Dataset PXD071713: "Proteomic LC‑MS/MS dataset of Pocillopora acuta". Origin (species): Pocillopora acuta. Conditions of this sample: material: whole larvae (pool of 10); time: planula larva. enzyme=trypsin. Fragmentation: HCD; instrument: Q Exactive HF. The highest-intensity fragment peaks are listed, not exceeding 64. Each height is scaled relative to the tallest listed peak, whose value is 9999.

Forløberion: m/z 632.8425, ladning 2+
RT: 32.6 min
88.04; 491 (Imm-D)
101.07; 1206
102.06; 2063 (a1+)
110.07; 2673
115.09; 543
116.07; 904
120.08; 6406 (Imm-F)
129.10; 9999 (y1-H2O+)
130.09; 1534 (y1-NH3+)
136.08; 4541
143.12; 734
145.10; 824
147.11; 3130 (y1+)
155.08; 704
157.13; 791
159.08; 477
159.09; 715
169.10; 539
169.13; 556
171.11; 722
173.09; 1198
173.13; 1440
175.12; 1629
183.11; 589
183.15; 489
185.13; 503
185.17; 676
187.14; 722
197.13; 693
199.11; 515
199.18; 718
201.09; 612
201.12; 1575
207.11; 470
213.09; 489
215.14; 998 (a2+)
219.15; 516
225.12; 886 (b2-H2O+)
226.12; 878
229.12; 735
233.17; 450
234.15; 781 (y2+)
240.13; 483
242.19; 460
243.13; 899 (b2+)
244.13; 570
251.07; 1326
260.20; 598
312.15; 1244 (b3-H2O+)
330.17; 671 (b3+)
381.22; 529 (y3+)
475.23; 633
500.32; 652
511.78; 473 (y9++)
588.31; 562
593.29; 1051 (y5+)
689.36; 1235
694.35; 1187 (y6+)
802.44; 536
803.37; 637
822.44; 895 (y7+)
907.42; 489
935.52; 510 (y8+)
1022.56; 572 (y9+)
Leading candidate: [Acetyl]-SLSLKTPDFSK (confidence 99%)
Modifications: acetylation on the N-terminus
Elemental formula: C57H93N13O19
Calculated monoisotopic mass: 1263.6711 Da
Precursor mass error: -0.5 ppm
Matched intensity: 47%
Cleavages seen: 8 of 10
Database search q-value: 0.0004
Observed mass: 1263.670 Da
Stretches of unproven order: S1-L2, P7-D8